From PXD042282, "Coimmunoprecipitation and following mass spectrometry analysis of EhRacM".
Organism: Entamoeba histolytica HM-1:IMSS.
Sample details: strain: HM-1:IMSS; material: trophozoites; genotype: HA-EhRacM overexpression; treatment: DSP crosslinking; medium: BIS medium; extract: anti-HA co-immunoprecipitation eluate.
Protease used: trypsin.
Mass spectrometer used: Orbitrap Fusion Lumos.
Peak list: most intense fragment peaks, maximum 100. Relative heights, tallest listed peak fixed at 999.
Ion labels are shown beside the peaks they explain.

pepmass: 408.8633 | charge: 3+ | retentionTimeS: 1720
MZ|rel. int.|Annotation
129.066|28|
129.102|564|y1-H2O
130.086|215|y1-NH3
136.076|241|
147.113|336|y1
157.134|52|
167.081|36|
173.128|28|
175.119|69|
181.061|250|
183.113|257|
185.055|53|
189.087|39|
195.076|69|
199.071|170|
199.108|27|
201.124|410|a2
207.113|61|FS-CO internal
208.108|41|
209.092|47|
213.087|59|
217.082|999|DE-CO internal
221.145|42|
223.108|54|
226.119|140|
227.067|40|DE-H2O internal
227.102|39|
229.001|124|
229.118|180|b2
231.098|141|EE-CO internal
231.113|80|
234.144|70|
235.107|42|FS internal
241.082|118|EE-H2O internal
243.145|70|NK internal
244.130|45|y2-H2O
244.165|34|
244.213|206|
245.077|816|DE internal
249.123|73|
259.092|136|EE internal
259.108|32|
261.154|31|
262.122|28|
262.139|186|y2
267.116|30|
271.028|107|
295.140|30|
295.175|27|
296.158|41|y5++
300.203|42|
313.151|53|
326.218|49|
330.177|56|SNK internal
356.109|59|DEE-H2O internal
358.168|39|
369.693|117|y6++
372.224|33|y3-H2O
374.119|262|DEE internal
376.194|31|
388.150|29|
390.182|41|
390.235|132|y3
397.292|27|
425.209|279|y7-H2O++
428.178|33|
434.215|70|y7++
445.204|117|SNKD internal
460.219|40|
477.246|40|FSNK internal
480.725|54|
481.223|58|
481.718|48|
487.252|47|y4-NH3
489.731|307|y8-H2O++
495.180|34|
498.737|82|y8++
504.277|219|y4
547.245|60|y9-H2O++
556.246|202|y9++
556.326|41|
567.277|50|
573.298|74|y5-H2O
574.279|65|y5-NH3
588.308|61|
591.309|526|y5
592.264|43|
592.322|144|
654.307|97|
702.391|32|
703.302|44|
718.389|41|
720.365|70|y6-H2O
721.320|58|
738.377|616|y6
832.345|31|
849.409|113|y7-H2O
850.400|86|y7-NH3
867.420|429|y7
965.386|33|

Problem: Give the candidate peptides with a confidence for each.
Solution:
1) LDEEFSNKDK (99%)

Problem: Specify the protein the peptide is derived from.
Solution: Calreticulin (CRT, P83003), residues 71 to 80.

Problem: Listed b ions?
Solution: b2.

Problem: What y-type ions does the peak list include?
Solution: y1, y2, y3, y4, y5, y6, y7, y8 and y9.

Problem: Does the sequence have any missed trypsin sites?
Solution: Number missed: 1, directly after K8.